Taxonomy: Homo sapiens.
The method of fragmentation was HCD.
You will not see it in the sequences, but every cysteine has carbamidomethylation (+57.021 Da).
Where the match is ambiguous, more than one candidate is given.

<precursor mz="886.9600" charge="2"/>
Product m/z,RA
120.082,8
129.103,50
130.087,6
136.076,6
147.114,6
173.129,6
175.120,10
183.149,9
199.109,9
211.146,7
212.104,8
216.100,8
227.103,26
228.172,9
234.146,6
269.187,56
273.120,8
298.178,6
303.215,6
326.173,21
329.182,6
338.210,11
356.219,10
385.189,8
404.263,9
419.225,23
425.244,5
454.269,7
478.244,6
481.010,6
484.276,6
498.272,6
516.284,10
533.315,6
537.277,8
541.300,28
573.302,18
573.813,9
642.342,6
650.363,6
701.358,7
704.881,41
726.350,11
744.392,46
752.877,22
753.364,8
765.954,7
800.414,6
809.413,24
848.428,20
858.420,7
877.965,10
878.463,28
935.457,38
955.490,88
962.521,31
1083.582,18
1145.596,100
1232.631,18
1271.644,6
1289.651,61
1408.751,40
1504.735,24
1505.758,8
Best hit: [Acetyl]-LLSQGSPLSWEETKR
Reliability: 0.90
Molecular formula: C78H125N21O26
Calculated monoisotopic mass: 1771.9105 Da
Precursor error: -2.8 ppm
Share of listed intensity explained: 47%
Cleavages seen: 11 of 14
Organism: Homo sapiens
Precursor neutral mass: 1771.905 Da
Fragment matches: y1 at 175.120; internal PL-CO at 183.149; internal PL at 211.146; internal SQ at 216.100; b2 at 269.187; internal SQG at 273.120; internal SPL at 298.178; y2 at 303.215; internal LSQ at 329.182; b3-H2O at 338.210; b3 at 356.219; y3 at 404.263; b4 at 484.276; y4-NH3 at 516.284; b5 at 541.300; y9^2 at 573.302; y13^2 at 752.877; y14-H2O^2 at 800.414; y14^2 at 809.413; y6 at 848.428; precursor-H2O^2 at 877.965; y7 at 935.457; y9 at 1145.596; y10 at 1232.631; y11-H2O at 1271.644; y11 at 1289.651; y13 at 1504.735